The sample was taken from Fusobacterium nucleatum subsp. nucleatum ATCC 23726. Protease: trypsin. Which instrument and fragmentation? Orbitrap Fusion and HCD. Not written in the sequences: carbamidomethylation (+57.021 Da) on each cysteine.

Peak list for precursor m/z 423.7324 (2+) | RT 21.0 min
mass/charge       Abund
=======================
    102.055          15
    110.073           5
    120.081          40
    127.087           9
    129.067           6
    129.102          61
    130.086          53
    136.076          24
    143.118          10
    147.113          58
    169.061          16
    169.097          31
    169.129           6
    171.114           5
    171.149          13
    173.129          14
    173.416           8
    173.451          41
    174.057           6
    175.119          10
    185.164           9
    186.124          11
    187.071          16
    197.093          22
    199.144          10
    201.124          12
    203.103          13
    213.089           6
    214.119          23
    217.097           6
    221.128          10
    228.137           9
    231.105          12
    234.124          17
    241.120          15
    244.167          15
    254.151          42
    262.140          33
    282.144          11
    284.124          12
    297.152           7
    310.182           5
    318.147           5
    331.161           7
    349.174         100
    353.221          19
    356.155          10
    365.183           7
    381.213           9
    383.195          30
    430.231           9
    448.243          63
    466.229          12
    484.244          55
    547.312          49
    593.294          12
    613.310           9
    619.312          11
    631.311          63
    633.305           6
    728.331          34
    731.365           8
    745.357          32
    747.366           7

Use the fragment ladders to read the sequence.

With a charge of 2+, the precursor at m/z 423.7324 amounts to 845.450 Da as a neutral molecule.

The y series is read from the C-terminus and starts from water plus a proton (19.018):
y1 147.113: +128.095 = K
y2 262.140: +115.027 = D
y3 349.174: +87.034 = S
y4 448.243: +99.069 = V
y5 547.312: +99.069 = V
From the final y ion to the full peptide (MH+): 299.15 = possibly L/I + W

Sequence with mass gaps: <299.15>VVSDK.

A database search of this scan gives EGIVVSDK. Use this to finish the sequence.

- EGI: calculated 299.148, observed 299.15
Total: 845.449 Da calculated, 845.450 Da from the precursor.

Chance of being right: 99%
Marked peaks:
y1+ +K 147.11
y2+ +D 262.14
y3+ +S 349.17
y4+ +V 448.24
y5+ +V 547.31
b2+ +EG 187.07
y1-H2O+ 129.10
y1-NH3+ 130.09
y3-H2O+ 331.16
y4-H2O+ 430.23
b2-H2O+ 169.06
b3-H2O+ 282.14
b4-H2O+ 381.21
a1+ 102.06